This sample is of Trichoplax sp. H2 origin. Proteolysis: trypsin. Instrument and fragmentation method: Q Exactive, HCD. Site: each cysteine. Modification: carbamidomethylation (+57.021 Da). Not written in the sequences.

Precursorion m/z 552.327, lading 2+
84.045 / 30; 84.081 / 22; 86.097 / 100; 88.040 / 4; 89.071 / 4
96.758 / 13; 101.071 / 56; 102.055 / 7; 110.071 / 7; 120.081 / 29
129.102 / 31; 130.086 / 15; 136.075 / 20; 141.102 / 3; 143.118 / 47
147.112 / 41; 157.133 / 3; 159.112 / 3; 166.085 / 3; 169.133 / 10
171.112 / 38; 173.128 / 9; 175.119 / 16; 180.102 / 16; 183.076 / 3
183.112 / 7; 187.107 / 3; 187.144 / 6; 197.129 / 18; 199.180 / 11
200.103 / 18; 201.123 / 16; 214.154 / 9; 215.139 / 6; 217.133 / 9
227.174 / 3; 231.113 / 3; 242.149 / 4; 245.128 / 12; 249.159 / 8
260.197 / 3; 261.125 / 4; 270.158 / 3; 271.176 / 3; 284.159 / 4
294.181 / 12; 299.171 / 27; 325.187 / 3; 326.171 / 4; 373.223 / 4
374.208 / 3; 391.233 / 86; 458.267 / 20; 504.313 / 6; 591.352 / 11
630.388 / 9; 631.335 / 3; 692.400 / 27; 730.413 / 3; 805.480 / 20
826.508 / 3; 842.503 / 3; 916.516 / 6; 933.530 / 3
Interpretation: VAQLTSIPFK (0.99)
Matched intensity: 81% | Protein match: fumarate hydratase (TRIADDRAFT_61292, B3SAK5) | Neutral mass: 1102.639 Da | Order taken from the database: V1-A2
Ions assigned:
ion	m/z
imm L/I	86.097
y3+	391.233
imm Q	101.071
a2+	143.118
y1+	147.112
b2+	171.112
y1-H2O+	129.102
imm Q-NH3	84.045
imm F	120.081
b3+	299.171
y6+	692.400
imm K-NH3	84.081
y8-H2O++	458.267
y7+	805.480
int(AQ)	200.103
int(LT-H2O)	197.129
int(SI)	201.123
y1-NH3+	130.086
int(PF)	245.128
y2+	294.181
y5+	591.352
int(PF-CO)	217.133
int(QL-CO)	214.154
int(SI-CO)	173.128
int(SI-H2O)	183.112
y4+	504.313
int(LT)	215.139
int(LT-CO)	187.144
y8-NH3+	916.516
y3-H2O+	373.223
int(QL)	242.149
y8+	933.530
a3+	271.176
y3-NH3+	374.208